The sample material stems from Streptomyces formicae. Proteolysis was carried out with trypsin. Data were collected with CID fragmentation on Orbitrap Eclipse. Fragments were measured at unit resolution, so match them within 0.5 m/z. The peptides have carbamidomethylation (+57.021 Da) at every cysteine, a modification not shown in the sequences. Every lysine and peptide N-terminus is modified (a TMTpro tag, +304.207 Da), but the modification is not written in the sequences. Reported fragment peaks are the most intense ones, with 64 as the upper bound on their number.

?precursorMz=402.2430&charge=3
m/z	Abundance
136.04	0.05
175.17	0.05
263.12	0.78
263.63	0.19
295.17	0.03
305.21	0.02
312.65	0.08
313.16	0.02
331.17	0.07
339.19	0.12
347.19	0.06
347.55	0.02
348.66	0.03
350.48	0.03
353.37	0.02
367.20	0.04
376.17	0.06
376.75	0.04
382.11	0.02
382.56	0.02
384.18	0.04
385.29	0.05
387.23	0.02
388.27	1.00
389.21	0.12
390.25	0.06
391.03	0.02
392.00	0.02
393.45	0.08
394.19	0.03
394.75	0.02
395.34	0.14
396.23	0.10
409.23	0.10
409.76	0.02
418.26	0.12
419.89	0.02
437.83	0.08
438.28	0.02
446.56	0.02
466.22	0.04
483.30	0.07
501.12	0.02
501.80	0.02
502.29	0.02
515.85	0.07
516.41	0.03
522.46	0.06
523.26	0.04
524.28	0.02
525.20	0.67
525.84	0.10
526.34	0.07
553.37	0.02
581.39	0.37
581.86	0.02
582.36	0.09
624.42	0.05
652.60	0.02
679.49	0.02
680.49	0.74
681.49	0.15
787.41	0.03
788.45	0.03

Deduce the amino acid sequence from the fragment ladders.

Since the precursor at m/z 402.2430 has charge 3+, its neutral mass is 1203.707 Da.

The y series goes from the C-terminus, and its starting value is water plus a proton (19.018):
y1 175.17: +156.15 = R
y? 331.17: +156.00 = tentatively R, or G + V, order unknown
y? 388.27: +57.10 = G
y? 525.20: +136.93 = H
y? 624.42: +99.22 = V
y? 787.41: +162.99 = Y
Difference between MH+ and the last y ion: 417.30 = L/I with the terminal +304.21

b ladder, starting at 1.007 for a proton, read from the N-terminus:
b1 418.26: +417.25 = L/I with the terminal +304.21
b2 581.39: +163.13 = Y
b3 680.49: +99.10 = V

So far the sequence reads LYVHG[gap 156.00]R, with masses in place of the unread parts. Each L may be isoleucine.

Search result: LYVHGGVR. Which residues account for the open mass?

GV accounts for the 156.00 gap (calc. 156.090).
The whole peptide comes to 1203.705 Da, against 1203.707 measured.

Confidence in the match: 0.99
Assignments: 175.17 = y1 +R, 331.17 = y3 +GV, 388.27 = y4 +G, 525.20 = y5 +H, 263.12 = y5²⁺, 624.42 = y6 +V, 312.65 = y6²⁺, 787.41 = y7 +Y, 394.19 = y7²⁺, 418.26 = b1 +L, 581.39 = b2 +Y, 680.49 = b3 +V, 409.23 = b4²⁺ +H, 437.83 = b5²⁺ +G, 466.22 = b6²⁺ +G, 515.85 = b7²⁺ +V, 136.04 = immonium Y, 389.21 = y4 13C, 681.49 = b3 13C